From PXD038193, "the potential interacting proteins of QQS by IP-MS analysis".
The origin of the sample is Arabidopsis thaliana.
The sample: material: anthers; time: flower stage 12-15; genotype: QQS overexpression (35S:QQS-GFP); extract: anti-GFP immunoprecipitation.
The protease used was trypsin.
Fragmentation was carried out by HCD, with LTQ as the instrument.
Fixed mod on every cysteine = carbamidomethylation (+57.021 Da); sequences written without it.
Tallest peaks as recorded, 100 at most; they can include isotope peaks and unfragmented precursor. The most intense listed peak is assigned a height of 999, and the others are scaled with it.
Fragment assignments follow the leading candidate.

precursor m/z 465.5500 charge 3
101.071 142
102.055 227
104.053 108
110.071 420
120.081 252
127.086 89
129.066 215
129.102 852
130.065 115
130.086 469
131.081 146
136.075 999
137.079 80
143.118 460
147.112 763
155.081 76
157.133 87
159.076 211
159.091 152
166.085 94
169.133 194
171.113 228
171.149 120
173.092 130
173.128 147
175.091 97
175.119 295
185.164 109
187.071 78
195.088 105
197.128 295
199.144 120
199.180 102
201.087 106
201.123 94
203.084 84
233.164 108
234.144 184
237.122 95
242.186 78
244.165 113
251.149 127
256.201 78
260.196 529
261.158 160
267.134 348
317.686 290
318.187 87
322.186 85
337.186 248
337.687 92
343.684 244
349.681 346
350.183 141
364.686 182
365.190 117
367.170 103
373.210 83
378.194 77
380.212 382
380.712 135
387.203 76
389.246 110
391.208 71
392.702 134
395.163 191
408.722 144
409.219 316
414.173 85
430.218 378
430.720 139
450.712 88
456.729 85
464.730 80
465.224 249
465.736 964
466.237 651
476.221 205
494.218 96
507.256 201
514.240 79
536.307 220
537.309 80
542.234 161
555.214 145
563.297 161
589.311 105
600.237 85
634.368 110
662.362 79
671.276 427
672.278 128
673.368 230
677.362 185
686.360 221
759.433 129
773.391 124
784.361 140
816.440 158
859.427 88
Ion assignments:
- imm Y, 136.075
- y1-18, 129.102
- y1, 147.112
- y1-17, 130.086
- imm H, 110.071
- imm E, 102.055
- y4, 507.256
- y6, 677.362
- y2, 234.144
- imm W, 159.091
- b6, 555.214
- b2, 195.088
- imm Y M+1, 137.079
- internal LSW, 387.203
Best match: GHSSEGYGLSWSK
P(correct): 98%
Close rivals: none
Mods: none
Elemental formula: C61H87N17O21
Error: +1.4 ppm
Share of listed intensity explained: 24%
Bond coverage: 6 of 12
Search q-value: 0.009
Protein: Histone-binding protein MSI1 (MSI1, O22467)
Position in protein: 176-188